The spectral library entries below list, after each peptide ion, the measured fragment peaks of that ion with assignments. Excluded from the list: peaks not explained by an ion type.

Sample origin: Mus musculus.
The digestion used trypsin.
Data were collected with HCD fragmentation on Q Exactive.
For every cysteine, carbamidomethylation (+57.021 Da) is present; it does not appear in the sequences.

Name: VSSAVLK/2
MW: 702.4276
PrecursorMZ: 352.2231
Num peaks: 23
60.045 2 Imm-S
72.081 100 Imm-V
84.081 4 Imm-K-17
86.097 12 Imm-L/I
129.102 6 y1-18
130.086 3 y1-17
147.113 6 y1
159.077 2 internal SA
159.113 12 a2
169.097 1 b2-18
171.113 1 internal AV
187.108 7 b2
228.098 3 internal SSA-18
242.186 1 y2-18
246.108 4 internal SSA
258.145 4 internal SAV
260.197 9 y2
317.183 2 a4
345.177 5 b4
359.265 2 y3
430.303 1 y4
517.334 8 y5
604.367 18 y6
Confidence in the match: very strong

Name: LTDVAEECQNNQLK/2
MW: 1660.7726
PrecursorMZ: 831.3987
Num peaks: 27
129.103 9 y1-18
130.087 8 y1-17
147.114 17 y1
187.107 15 internal DV-28
187.145 21 a2
197.129 8 b2-18
215.103 13 internal DV
215.139 19 b2
217.082 8 internal TD
260.199 10 y2
312.156 45 b3-18
316.151 16 internal TDV
330.131 13 internal AEE
330.167 85 b3
387.189 21 internal TDVA
429.233 21 b4
472.281 8 a5
500.274 11 b5
502.299 17 y4
616.347 23 y5
629.315 9 b6
744.401 13 y6
904.433 48 y7
1033.475 42 y8
1162.519 65 y9
1216.535 16 y10-17
1233.557 100 y10
Confidence in the match: very strong

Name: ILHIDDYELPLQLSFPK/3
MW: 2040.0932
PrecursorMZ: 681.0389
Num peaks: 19
147.113 15 y1
173.130 18 internal LS-28
183.150 37 internal LP-28
201.123 24 internal LS
211.144 19 internal LP
244.166 44 y2
339.203 32 internal PLQ
364.235 38 b3
465.278 66 y8^2+
478.265 21 y4
591.345 20 y5
719.412 43 y6
832.486 22 y7
870.431 32 b7
929.550 82 y8
981.470 17 b8-18
999.481 100 b8
1112.552 36 b9
1113.556 37 b9 M+1
Confidence in the match: very strong